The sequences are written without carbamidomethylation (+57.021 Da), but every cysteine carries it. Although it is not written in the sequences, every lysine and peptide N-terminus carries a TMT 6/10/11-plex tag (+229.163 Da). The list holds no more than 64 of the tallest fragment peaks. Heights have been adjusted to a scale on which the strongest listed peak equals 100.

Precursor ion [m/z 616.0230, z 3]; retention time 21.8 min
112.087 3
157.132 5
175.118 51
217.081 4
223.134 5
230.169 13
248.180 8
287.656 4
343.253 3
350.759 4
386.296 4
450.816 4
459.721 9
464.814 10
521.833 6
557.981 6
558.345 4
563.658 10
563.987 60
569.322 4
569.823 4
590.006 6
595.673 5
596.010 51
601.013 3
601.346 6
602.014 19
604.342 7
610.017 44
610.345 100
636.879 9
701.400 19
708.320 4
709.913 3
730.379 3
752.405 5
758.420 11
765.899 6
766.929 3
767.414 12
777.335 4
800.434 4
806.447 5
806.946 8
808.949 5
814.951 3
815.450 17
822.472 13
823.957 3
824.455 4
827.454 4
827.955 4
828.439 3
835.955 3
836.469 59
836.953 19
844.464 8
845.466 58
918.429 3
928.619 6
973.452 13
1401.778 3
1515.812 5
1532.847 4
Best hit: IKVENTEENRR (very strong, 99%)
Modified residues: only the fixed ones
Formula: C72[13C]8H138N22[15N]2O25
Precursor mass error: -0.1 ppm
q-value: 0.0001
From protein: Fructose-bisphosphate aldolase (ALDOB, A0ABI7WN22)
Residues: 75-85
Protein's organism: Felis catus
Peak assignments: 112.087 = R-NH3 immonium, 175.118 = y1, 223.134 = y3²⁺, 230.169 = tag ion, 287.656 = y4²⁺, 343.253 = b1, 350.759 = b2²⁺, 459.721 = y7²⁺, 464.814 = b4²⁺, 521.833 = b5²⁺, 610.017 = prec-H2O³⁺, 610.345 = prec-NH3³⁺, 636.879 = b7²⁺, 701.400 = b8²⁺, 752.405 = y10²⁺, 758.420 = b9²⁺, 827.955 = b10-NH3²⁺, 836.469 = b10²⁺, 918.429 = y7, 928.619 = b4

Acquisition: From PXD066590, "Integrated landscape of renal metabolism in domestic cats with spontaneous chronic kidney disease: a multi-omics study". The sample originates from Felis catus. Sample details: material: kidney cortex. Proteolysis was carried out with trypsin. The experiment used Orbitrap Fusion Lumos as its mass spectrometer.